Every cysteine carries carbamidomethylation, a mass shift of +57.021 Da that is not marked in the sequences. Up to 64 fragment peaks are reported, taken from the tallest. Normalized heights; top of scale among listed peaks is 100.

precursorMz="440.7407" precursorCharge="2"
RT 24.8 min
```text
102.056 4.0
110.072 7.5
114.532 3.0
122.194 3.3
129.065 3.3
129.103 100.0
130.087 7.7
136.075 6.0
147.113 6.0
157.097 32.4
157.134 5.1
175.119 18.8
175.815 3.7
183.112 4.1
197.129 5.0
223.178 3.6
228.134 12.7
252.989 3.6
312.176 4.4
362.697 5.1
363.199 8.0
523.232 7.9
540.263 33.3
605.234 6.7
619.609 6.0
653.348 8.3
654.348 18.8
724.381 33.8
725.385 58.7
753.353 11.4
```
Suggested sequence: GVALNNHR
Estimated confidence: 99%
Competing matches: n/a
PTMs: none; Formula: C36H61N15O11; Calculated mass: 879.4675 Da; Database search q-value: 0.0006; From protein: RING-type E3 ubiquitin transferase (Kpc1, Q9VFC4); Observed mass: 879.467 Da
Peak assignments:
- imm(H), 110.07
- a2+, 129.10
- b2+, 157.10
- y1+, 175.12
- b3+, 228.13
- y2+, 312.18
- y6++, 362.70
- y4-NH3+, 523.23
- y4+, 540.26
- y5+, 653.35
- y6+, 724.38

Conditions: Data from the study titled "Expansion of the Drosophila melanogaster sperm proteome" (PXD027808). The biological material was derived from Drosophila melanogaster. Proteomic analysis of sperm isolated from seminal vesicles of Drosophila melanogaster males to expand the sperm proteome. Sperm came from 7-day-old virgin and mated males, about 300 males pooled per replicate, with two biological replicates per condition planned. Experimental condition: strain: w1118; material: sperm from seminal vesicles; time: 7 days old; medium: cornmeal medium. The protease here was trypsin. The mass spectrometer was Q Exactive.